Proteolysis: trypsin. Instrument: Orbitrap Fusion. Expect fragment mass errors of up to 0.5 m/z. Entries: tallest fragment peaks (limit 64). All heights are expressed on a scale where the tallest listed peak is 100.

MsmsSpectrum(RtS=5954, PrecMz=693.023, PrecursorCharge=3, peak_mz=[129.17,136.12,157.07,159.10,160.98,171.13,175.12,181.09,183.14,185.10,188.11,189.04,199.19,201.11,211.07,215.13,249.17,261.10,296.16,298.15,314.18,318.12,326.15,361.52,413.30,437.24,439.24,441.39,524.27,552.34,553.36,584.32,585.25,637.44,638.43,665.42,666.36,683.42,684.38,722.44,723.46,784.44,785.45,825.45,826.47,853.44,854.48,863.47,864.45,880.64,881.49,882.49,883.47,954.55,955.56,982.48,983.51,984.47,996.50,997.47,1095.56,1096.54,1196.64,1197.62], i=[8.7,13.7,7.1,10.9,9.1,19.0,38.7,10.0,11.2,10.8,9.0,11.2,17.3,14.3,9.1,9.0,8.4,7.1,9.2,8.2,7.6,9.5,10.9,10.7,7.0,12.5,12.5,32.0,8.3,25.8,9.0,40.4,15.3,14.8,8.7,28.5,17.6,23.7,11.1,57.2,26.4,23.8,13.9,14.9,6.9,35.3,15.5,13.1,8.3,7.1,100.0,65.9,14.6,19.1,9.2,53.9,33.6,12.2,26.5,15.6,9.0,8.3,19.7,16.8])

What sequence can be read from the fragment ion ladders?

With a charge of 3+, the precursor at m/z 693.023 amounts to 2076.047 Da as a neutral molecule.

From a start of water plus a proton (19.018), the y ions read from the C-terminal end:
y1 175.12: +156.10 = R
y3 437.24: +262.12 = a gap consistent with D + F, or D + M(+15.99), or M + M, or V + Y
y4 584.32: +147.08 = F
y5 683.42: +99.10 = V
y6 784.44: +101.02 = T
y7 881.49: +97.05 = P
y8 996.50: +115.01 = D
y9 1095.56: +99.06 = V
Difference between MH+ and the last y ion: 981.49 = a gap, not read here

b series, read from the N-terminus, starting from a proton (1.007):
b(n) 439.24: +438.23 = a gap, not read here
b(n) 552.34: +113.10 = L/I
b(n) 665.42: +113.08 = L/I
b(n) 722.44: +57.02 = G
b(n) 853.44: +131.00 = M
b(n) 982.48: +129.04 = E
b(n) 1196.64: +214.16 = a gap consistent with D + V, or L/I + T

Reading, N- to C-terminus: (438.23 Da)LLGMEVDPTVF(262.12 Da)R (unresolved stretches are given as masses). Leu and Ile weigh the same, so both are written L.

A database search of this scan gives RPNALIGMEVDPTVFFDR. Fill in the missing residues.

Gap 438.23 -> RPNA (438.234)
Gap 262.12 -> FD (262.095)
Whole peptide: calculated 2076.046 Da, measured 2076.047.

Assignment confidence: very high, 99%
Peak labels: 881.49 (y7) | 882.49 (y7 iso1) | 722.44 (b7) | 982.48 (b9) | 584.32 (y4) | 175.12 (y1) | 853.44 (b8) | 983.51 (b9 iso1) | 441.39 (y7(2+)) | 665.42 (b6) | 996.50 (y8) | 723.46 (b7 iso1) | 552.34 (b5) | 784.44 (y6) | 683.42 (y5) | 1196.64 (b11) | 1197.62 (b11 iso1) | 997.47 (y8 iso1) | 854.48 (b8 iso1) | 585.25 (y4 iso1) | 825.45 (a8) | 637.44 (a6) | 785.45 (y6 iso1) | 863.47 (y7-18) | 437.24 (y3) | 439.24 (b4) | 684.38 (y5 iso1) | 1095.56 (y9) | 553.36 (b5 iso1) | 129.17 (a1) | 157.07 (y1-18)